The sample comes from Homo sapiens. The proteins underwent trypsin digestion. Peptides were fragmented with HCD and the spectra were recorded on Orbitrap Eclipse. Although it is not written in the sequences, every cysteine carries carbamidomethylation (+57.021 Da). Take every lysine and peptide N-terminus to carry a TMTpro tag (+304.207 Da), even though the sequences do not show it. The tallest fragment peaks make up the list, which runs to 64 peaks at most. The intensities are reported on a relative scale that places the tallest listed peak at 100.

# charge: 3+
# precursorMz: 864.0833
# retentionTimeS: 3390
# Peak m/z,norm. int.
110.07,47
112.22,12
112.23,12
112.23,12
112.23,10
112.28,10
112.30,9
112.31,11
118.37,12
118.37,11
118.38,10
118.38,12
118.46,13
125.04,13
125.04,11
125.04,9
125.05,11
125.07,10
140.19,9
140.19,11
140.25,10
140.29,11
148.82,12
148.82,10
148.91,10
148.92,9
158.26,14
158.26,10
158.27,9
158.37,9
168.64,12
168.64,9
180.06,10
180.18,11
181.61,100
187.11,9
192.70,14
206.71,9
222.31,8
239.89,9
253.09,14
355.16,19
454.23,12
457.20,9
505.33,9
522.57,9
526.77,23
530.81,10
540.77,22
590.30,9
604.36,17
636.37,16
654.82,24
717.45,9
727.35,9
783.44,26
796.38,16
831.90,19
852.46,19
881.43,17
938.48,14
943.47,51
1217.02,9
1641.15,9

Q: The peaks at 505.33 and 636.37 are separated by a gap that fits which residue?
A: gap=131.04; residue=methionine (M); residue mass=131.04

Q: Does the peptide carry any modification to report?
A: Modifications to report: none.

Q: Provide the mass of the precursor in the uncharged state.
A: With 1.00728 as the proton mass, (m/z − 1.00728) × 3 = 2589.228 Da.

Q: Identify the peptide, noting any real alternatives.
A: ISMFCHVEPEQVICVHDVS 0.99

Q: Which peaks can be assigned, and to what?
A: b5 (943.47), imm H (110.07), b4 (783.44), b8 2+ (654.82), b6 2+ (540.77), int(PEQ) (355.16), b11 2+ (831.90), b12 2+ (881.43), b3 (636.37), int(PEQV) (454.23), b2 (505.33), b7 2+ (590.30), y4 (457.20), y2-H2O (187.11)

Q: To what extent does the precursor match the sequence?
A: The theoretical m/z is 864.0856, which gives an error of -2.7 ppm.

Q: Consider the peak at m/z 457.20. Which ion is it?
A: m/z 457.20 is labelled y4, which refers to the last 4 residues (HDVS), charge 1+.